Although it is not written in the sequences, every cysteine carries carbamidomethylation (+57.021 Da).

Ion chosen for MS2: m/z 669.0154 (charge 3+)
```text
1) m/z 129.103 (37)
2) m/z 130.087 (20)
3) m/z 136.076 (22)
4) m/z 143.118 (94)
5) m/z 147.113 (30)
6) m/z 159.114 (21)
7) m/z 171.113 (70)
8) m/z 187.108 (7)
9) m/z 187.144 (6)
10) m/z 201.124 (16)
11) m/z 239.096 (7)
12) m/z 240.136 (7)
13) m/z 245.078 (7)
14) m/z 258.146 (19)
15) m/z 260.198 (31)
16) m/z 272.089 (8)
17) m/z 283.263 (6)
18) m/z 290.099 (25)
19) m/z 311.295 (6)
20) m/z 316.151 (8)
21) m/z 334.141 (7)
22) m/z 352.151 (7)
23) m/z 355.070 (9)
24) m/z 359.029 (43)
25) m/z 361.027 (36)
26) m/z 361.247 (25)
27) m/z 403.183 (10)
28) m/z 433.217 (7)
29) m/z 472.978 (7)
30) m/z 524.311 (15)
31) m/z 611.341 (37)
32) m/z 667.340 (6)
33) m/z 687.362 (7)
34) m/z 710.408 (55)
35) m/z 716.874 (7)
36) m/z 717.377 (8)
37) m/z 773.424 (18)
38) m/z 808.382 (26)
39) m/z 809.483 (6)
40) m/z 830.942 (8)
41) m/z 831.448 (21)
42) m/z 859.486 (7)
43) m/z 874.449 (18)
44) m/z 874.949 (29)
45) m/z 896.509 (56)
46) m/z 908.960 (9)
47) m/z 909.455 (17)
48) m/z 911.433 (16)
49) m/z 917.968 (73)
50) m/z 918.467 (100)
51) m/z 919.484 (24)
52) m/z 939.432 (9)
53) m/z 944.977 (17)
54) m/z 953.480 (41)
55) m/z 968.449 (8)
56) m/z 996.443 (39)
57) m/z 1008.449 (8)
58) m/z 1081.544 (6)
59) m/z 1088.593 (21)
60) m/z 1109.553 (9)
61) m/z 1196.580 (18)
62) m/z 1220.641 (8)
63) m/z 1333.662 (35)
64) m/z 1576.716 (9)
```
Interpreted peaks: no ion series assigned
Best match: no confident match

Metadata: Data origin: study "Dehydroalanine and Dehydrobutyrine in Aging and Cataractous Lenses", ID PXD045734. The sample analysed here came from Homo sapiens. Experimental condition: material: lens fiber cells; extract: urea-insoluble fraction. The peptides result from digestion with trypsin. Spectra from Q Exactive, fragmentation method HCD.